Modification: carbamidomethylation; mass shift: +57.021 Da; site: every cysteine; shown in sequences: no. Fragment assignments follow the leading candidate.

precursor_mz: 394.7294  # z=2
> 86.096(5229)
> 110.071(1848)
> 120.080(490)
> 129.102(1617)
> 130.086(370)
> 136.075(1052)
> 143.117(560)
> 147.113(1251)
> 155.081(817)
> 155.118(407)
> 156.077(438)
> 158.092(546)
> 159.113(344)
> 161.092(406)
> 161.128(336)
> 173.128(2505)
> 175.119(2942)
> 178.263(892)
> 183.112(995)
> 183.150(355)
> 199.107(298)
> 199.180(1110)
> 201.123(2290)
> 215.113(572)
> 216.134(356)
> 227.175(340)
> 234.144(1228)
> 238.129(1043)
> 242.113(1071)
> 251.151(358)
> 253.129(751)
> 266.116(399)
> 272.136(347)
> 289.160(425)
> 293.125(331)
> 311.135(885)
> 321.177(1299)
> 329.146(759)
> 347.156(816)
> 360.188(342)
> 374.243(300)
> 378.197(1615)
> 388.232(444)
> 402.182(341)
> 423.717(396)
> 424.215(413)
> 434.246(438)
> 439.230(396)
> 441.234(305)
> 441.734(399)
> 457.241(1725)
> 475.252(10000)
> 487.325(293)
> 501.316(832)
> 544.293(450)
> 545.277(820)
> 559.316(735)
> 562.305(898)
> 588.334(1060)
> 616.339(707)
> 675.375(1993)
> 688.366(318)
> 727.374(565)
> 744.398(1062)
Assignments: 147.11 -> y1 +K, 234.14 -> y2 +S, 321.18 -> y3 +S, 378.20 -> y4 +G, 475.25 -> y5 +P, 238.13 -> y5++, 588.33 -> y6 +L, 201.12 -> b2 +LS, 129.10 -> y1-H2O, 130.09 -> y1-NH3, 216.13 -> y2-H2O, 360.19 -> y4-H2O, 457.24 -> y5-H2O, 183.11 -> b2-H2O, 173.13 -> a2, 155.08 -> internal PG, 242.11 -> internal PGS, 329.15 -> internal PGSS, 86.10 -> Imm-L/I
Suggested sequence: LSLPGSSK
Confidence: 99%
Mods: none; Monoisotopic mass: 787.4440 Da; Share of listed intensity explained: 55%; Bonds covered: 6 of 7; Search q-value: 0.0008; Protein match: E3 ubiquitin-protein ligase TRIP12 (Trip12, G5E870); Position in protein: 277-284; Protein's organism: Mus musculus; Precursor neutral mass: 787.444 Da; Order not shown by the fragments: L1-S2

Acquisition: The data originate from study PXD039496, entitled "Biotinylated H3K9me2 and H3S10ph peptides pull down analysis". Sample source (organism): Mus musculus. Conditions of this sample: strain: EGFP-SSC cell line; material: spermatogonial stem cell lysate; treatment: H3K9me2 peptide bait; time: 48 h differentiation co-culture; extract: biotin-streptavidin peptide pull-down, on-bead digest. For digestion, trypsin was used. Measurements were performed with Orbitrap Fusion Lumos as the instrument. Fragment m/z values are singly charged equivalents where a charge could be assigned, and as recorded otherwise.